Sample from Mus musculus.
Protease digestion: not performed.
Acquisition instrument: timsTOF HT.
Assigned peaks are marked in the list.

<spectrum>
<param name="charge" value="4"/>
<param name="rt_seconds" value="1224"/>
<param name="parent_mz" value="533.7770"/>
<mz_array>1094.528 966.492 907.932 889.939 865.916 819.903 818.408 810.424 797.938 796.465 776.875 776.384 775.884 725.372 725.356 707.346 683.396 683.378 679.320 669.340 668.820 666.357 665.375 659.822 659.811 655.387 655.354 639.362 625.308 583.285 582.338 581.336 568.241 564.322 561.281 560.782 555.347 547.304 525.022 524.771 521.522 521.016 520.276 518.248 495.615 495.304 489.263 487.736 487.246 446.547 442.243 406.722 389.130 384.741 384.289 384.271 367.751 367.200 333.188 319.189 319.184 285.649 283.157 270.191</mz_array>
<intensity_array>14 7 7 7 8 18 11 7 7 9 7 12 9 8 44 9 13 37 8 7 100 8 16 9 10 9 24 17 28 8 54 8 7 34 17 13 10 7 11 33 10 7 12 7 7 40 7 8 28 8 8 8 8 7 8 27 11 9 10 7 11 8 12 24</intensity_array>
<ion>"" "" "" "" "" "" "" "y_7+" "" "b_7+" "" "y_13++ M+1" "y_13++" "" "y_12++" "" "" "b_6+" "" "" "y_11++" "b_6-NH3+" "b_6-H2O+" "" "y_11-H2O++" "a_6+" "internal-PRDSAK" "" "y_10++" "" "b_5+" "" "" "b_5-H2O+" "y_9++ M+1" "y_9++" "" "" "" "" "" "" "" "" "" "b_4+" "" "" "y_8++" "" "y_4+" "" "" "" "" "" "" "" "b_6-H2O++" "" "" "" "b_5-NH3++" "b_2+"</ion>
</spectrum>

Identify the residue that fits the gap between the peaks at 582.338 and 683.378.
Delta = 101.040; match: threonine (T) (residue mass 101.048).

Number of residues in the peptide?
A total of 18 residues.

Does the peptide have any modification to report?
No modifications to list.

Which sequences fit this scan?
1) RIPQSTLSEFYPRDSAKH [high]

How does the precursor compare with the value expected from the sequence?
The calculated m/z is 533.7775, so the error is -1.0 ppm.

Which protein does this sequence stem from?
V-type proton ATPase subunit B, brain isoform (Atp6v1b2, P62814), residues 494 to 511.

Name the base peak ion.
m/z 668.820 = y_11++; the last 11 residues (SEFYPRDSAKH), charge 2+.